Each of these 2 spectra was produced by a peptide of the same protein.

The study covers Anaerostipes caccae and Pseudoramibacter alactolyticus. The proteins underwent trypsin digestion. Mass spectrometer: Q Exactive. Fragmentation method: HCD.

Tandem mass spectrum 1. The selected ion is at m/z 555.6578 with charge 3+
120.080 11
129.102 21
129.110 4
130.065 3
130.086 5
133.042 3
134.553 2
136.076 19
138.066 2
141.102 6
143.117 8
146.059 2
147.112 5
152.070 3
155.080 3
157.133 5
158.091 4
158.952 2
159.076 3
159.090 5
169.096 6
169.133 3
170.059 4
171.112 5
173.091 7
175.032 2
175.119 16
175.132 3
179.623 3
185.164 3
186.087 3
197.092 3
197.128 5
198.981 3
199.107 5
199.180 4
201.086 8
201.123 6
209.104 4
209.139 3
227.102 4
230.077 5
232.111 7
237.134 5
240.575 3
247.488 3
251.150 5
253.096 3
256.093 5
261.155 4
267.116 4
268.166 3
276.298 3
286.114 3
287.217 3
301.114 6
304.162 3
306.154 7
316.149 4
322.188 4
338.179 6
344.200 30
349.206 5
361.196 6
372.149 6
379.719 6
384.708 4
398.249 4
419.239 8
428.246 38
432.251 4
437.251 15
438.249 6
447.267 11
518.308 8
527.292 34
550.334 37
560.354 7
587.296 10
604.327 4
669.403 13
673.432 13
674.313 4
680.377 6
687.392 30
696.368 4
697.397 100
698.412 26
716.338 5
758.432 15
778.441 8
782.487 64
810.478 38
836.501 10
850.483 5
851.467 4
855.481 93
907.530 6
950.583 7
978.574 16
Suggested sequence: RAGLELGIPAHLVYR (0.99)
Explained peaks: 175.119 -> y(1) +R | 338.179 -> y(2) +Y | 437.251 -> y(3) +V | 550.334 -> y(4) +L | 687.392 -> y(5) +H | 344.200 -> y(5)++ | 758.432 -> y(6) +A | 379.719 -> y(6)++ | 855.481 -> y(7) +P | 428.246 -> y(7)++ | 398.249 -> b(4) | 527.292 -> b(5) +E | 697.397 -> b(7) +LG | 349.206 -> b(7)++ | 810.478 -> b(8) +I | 907.530 -> b(9) +P | 978.574 -> b(10) +A | 158.091 -> y(1)-NH3 | 419.239 -> y(3)-H2O | 680.377 -> b(7)-NH3 | 669.403 -> a(7) | 782.487 -> a(8) | 950.583 -> a(10) | 141.102 -> internal PA-CO | 143.117 -> internal GL-CO | 169.096 -> internal PA | 171.112 -> internal GL | 209.104 -> internal AH | 251.150 -> internal HL | 268.166 -> internal GIP | 306.154 -> internal PAH | 322.188 -> internal AHL | 518.308 -> internal PAHLV | 136.076 -> Y immonium

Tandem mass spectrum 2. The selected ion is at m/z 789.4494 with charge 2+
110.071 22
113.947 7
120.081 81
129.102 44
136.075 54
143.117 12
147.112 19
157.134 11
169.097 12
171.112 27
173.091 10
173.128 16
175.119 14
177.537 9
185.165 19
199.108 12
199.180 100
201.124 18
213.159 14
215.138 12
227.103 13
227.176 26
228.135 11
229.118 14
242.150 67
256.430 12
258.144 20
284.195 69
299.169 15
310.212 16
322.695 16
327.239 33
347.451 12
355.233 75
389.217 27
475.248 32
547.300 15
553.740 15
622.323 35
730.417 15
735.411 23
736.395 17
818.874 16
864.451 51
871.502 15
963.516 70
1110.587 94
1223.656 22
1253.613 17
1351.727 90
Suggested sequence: IIGALFVEIFGAEAK (0.99)
Explained peaks: 147.112 -> y(1) +K | 475.248 -> y(5) | 622.323 -> y(6) +F | 735.411 -> y(7) +I | 864.451 -> y(8) +E | 963.516 -> y(9) +V | 1110.587 -> y(10) +F | 1223.656 -> y(11) +L | 1351.727 -> y(13) +GA | 227.176 -> b(2) +II | 284.195 -> b(3) +G | 355.233 -> b(4) +A | 129.102 -> y(1)-H2O | 201.124 -> y(2)-NH3 | 199.180 -> a(2) | 327.239 -> a(4) | 143.117 -> internal IG-CO | 171.112 -> internal IG | 229.118 -> internal VE | 242.150 -> internal IGA | 389.217 -> internal GALF | 120.081 -> F immonium

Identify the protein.
GMP synthase [glutamine-hydrolyzing] (guaA, E6MDI1, Pseudoramibacter alactolyticus).

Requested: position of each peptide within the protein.
IIGALFVEIFGAEAK (307-321), RAGLELGIPAHLVYR (390-404).

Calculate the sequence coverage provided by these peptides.
The peptides include 30 of the 529 residues of the protein (6%).